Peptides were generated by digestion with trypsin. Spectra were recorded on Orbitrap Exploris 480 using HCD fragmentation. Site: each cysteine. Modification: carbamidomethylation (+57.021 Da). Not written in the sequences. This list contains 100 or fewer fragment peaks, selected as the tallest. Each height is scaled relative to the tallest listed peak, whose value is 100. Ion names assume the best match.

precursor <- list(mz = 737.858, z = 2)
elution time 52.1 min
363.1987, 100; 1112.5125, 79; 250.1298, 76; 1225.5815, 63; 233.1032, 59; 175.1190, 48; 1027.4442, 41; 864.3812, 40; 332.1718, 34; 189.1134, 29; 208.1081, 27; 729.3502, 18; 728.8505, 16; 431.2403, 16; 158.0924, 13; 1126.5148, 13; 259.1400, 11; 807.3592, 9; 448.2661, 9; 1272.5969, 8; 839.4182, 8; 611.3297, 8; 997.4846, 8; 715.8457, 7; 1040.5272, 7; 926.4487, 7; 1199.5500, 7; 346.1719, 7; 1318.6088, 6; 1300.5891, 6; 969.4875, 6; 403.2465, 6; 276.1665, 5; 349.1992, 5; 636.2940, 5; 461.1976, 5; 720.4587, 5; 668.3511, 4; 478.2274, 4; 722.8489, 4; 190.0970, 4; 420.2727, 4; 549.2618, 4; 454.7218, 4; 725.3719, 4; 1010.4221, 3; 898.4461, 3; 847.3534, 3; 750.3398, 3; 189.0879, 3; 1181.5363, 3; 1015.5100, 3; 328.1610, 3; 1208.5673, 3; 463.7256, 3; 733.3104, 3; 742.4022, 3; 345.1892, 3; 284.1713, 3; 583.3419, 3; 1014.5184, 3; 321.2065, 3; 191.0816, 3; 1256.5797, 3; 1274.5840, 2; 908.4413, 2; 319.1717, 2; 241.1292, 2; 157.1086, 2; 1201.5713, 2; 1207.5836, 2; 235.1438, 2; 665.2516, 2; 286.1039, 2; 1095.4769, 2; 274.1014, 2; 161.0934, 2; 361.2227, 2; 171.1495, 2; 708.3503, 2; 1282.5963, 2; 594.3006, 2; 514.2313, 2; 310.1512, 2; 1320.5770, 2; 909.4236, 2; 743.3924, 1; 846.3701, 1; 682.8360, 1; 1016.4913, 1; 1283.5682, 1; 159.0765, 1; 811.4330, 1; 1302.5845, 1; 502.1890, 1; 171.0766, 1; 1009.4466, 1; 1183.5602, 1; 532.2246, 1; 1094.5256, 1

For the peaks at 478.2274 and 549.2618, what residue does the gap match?
That is a gap of 71.0344, so it matches alanine (A) (residue mass 71.0371).

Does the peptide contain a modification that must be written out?
Yes. Present: deamidation on N8.

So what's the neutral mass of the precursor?
1473.701 Da, where the mass equals 2 times (m/z − 1.00728).

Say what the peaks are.
157.1086 y1-H2O | 158.0924 y1-NH3 | 175.1190 y1 | 454.7218 b8-H2O++ | 461.1976 y4-NH3 | 463.7256 b8++ | 478.2274 y4 | 549.2618 y5 | 728.8505 parent-H2O++ | 729.3502 parent-NH3++ | 811.4330 b7 | 908.4413 b8-H2O | 909.4236 b8-NH3 | 926.4487 b8 | 969.4875 a9 | 997.4846 b9 | 1126.5148 b10 | 1272.5969 a12 | 1282.5963 b12-H2O | 1283.5682 b12-NH3 | 1300.5891 b12 | 1318.6088 y12

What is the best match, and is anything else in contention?
RMAHTTLN(+0.98)AESSR 95%

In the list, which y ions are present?
y1, y4, y5 and y12.

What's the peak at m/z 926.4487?
m/z 926.4487 is due to b8, that is, the first 8 residues (RMAHTTLN), charge 1+.